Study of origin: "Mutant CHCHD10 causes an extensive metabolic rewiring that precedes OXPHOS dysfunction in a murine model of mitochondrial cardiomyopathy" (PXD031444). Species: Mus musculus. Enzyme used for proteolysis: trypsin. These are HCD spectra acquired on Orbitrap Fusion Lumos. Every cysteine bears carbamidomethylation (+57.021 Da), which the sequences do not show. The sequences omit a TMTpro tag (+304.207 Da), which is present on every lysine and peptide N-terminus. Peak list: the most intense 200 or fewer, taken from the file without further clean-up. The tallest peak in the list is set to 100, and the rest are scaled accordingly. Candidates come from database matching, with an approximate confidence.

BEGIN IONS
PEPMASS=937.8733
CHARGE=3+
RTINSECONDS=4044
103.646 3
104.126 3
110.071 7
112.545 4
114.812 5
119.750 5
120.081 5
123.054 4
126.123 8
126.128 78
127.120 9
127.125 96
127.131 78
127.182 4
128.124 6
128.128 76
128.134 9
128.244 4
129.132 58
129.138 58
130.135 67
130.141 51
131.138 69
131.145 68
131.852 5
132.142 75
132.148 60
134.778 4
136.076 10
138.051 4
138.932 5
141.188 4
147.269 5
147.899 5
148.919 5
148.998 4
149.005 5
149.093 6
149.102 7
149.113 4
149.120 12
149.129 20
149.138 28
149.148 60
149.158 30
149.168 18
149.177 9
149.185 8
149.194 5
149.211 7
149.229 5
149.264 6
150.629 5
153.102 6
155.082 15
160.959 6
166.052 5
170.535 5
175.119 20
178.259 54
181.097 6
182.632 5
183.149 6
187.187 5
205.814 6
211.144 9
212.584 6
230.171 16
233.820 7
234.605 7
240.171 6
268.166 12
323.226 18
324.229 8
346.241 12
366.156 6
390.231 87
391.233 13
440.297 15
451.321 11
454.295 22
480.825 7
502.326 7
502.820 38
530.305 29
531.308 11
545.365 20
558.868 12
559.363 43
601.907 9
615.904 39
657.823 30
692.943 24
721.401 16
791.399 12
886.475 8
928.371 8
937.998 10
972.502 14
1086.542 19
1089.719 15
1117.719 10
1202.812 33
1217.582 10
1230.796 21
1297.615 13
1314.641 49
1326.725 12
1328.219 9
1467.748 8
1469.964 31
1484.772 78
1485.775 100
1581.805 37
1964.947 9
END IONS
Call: HRIPVPILPGLPMNNHGNYIVR, probability 99%
PTMs: only the fixed ones
Chemical formula: C122[13C]7H208N36[15N]2O30S
Intensity explained: 57%
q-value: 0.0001
Species: Mus musculus
Precursor neutral mass: 2810.598 Da
Annotation:
  110.071 immonium H
  126.123 tag reporter
  126.128 tag reporter
  127.120 tag reporter
  127.125 tag reporter
  127.131 tag reporter
  128.124 tag reporter
  128.128 tag reporter
  128.134 tag reporter
  129.132 tag reporter
  129.138 tag reporter
  130.135 tag reporter
  130.141 tag reporter
  131.138 tag reporter
  131.145 tag reporter
  132.142 tag reporter
  132.148 tag reporter
  136.076 immonium Y
  175.119 y1
  268.166 int(LPG)
  324.229 int(PIL)
  454.295 b5^2+
  502.820 b6^2+
  559.363 b7^2+
  615.904 b8^2+
  657.823 y11^2+
  692.943 b10^2+
  721.401 y6
  791.399 y14^2+
  972.502 y8
  1086.542 y9
  1089.719 a7
  1117.719 b7
  1202.812 a8
  1217.582 y10
  1230.796 b8
  1297.615 y11-NH3
  1314.641 y11
  1581.805 y14